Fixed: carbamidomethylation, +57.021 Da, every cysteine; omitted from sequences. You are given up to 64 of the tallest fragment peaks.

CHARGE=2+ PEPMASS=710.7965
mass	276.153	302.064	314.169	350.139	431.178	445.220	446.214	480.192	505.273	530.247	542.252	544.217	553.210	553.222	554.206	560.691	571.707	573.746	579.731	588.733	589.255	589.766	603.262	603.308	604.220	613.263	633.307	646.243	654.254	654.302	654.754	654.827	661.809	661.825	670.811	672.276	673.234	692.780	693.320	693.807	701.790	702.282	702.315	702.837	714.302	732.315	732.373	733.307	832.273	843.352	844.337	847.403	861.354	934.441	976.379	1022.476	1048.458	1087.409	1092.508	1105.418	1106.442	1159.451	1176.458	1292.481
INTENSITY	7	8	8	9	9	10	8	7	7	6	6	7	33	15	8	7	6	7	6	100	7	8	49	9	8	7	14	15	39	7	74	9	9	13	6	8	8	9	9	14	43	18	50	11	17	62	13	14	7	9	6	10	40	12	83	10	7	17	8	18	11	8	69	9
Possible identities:
#1 LMAEDEEGY(ph)RK, probability 0.99
PTMs: phosphorylation on Y9 | Molecular formula: C56H90N15O24PS
Ions assigned:
603.26,y4
732.32,y5
861.35,y6
431.18,y6++
976.38,y7
1105.42,y8
553.21,y8++
1176.46,y9
588.73,y9++
654.25,y10++
445.22,b4
714.30,y5-H2O
843.35,y6-H2O
844.34,y6-NH3
1087.41,y8-H2O
544.22,y8-H2O++
1159.45,y9-NH3
579.73,y9-H2O++
661.81,p-H3PO4++
701.79,p-H2O++
702.28,p-NH3++

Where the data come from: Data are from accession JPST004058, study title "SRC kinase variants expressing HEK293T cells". organism=Homo sapiens. Sample details: strain: HEK293T; material: cell lysate; extract: TiO2 phosphopeptide enrichment. The enzyme used for digestion was trypsin.